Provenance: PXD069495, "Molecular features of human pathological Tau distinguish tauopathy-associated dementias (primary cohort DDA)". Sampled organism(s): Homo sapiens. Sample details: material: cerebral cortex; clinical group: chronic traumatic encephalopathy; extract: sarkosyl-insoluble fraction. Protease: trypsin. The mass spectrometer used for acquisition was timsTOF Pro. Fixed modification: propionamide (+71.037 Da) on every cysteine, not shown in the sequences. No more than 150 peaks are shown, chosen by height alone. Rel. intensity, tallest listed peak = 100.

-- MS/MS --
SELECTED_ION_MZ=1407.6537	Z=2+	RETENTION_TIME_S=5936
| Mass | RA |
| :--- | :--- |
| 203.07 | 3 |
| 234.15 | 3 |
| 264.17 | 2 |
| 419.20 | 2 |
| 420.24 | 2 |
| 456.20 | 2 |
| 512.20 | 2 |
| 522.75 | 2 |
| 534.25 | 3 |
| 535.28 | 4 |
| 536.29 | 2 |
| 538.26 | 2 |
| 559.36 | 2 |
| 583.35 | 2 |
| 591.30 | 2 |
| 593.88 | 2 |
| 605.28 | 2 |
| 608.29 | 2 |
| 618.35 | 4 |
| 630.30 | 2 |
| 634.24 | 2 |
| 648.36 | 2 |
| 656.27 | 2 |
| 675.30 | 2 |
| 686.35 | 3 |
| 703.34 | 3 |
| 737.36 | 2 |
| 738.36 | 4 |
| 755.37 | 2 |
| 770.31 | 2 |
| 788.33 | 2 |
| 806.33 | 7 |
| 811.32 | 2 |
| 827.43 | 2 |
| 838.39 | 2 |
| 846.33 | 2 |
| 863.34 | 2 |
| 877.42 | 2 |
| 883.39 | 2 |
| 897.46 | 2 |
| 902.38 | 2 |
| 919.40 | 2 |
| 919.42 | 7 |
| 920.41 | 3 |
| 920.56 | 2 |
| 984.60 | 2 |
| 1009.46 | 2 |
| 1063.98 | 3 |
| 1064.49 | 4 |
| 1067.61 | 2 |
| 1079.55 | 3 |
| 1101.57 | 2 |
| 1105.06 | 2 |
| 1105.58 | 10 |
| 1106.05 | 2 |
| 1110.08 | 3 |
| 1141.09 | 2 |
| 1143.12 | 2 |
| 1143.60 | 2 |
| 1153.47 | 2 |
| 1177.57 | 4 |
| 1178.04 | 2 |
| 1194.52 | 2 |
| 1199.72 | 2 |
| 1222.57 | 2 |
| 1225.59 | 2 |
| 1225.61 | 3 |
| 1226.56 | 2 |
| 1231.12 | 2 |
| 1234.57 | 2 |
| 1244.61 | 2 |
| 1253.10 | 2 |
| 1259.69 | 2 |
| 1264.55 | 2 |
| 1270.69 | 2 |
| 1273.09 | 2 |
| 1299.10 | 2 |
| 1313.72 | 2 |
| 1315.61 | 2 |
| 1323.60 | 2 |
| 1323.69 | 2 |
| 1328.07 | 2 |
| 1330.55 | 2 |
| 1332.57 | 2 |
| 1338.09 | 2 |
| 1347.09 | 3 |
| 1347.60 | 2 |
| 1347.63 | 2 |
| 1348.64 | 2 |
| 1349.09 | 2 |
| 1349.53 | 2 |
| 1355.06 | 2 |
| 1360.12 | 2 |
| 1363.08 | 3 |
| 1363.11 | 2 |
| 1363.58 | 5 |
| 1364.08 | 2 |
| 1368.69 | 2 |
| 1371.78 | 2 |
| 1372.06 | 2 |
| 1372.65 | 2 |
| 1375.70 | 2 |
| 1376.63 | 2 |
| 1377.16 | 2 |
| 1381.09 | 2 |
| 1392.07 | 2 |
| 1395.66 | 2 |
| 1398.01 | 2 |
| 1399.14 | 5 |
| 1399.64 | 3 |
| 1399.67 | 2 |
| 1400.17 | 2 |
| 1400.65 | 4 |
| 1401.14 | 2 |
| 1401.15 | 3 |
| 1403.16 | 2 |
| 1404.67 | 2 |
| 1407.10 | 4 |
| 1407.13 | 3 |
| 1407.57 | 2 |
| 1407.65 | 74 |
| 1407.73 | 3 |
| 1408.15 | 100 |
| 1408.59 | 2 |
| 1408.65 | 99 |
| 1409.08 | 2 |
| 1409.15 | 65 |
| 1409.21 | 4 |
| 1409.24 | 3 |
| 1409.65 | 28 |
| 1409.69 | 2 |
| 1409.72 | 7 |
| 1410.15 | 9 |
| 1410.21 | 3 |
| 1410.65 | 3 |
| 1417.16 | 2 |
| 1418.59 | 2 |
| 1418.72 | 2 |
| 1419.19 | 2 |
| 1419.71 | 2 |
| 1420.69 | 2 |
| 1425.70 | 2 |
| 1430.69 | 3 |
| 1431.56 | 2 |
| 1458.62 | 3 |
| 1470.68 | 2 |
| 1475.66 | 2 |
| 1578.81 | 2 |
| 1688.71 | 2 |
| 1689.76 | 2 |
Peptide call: LM[Oxidation]SANASDLPLNIECFMNDLDVSSK
Confidence: very likely
Modified residues: oxidation on M2
Backbone bonds with an ion: 9 of 24
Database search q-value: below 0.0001
Protein's organism: Homo sapiens
Observed mass: 2813.293 Da
Order not shown by the fragments: L1-A4, N5-D8, P10-I13, E14-M17, N18-D19, V22-S23, S24-K25
Fragment assignments:
1408.15 parent++ isotope
1408.65 parent++ 2nd isotope
1407.65 parent++
1409.15 parent++ 3rd isotope
806.33 b8
919.42 b9
1399.14 parent-NH3++
535.28 y5
1399.64 parent-NH3++ isotope
234.15 y2
1458.62 y12
902.38 b9-NH3
420.24 y4
648.36 y6
419.20 b4
1225.59 b12-H2O
877.42 y8
788.33 b8-H2O
1226.56 b12-NH3